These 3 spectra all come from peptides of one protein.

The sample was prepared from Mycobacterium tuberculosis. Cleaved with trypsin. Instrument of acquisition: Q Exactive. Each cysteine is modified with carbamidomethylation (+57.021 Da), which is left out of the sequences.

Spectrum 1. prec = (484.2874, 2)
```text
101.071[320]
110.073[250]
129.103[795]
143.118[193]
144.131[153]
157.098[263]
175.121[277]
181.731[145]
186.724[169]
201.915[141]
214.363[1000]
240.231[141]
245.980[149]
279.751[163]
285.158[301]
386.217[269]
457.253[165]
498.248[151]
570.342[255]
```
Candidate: GVQILAPGGR
Certainty: 99%
Also possible: nothing close
Assignments: 175.121 y1 +R; 386.217 y4 +PGG; 457.253 y5 +A; 570.342 y6 +L; 157.098 b2 +GV; 285.158 b3 +Q; 129.103 a2; 101.071 imm Q

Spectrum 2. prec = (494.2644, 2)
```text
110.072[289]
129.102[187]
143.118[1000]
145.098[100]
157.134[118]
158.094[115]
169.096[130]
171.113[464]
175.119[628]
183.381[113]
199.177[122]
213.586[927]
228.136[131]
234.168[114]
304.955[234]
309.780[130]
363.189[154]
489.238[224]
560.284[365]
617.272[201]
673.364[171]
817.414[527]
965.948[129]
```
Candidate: AVGSLAAAGDR
Certainty: 99%
Also possible: nothing close
Assignments: 175.119 y1 +R; 489.238 y5; 560.284 y6 +A; 673.364 y7 +L; 817.414 y9 +GS; 171.113 b2 +AV; 228.136 b3 +G; 158.094 y1-NH3; 143.118 a2

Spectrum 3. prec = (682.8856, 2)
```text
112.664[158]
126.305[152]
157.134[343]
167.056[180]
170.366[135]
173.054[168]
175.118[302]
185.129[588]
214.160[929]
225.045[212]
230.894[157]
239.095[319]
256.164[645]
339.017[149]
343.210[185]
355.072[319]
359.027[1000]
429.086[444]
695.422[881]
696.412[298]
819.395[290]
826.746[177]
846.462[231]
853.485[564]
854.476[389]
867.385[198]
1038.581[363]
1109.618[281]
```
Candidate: ALAAGQSAPGVVAPR
Certainty: 99%
Also possible: nothing close
Assignments: 175.118 y1 +R; 343.210 y3 +AP; 695.422 y7; 853.485 y9 +SA; 1038.581 y11 +GQ; 1109.618 y12 +A; 185.129 b2 +AL; 256.164 b3 +A; 157.134 a2

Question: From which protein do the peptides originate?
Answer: Phenolphthiocerol/phthiocerol polyketide synthase subunit C (ppsC, P96202).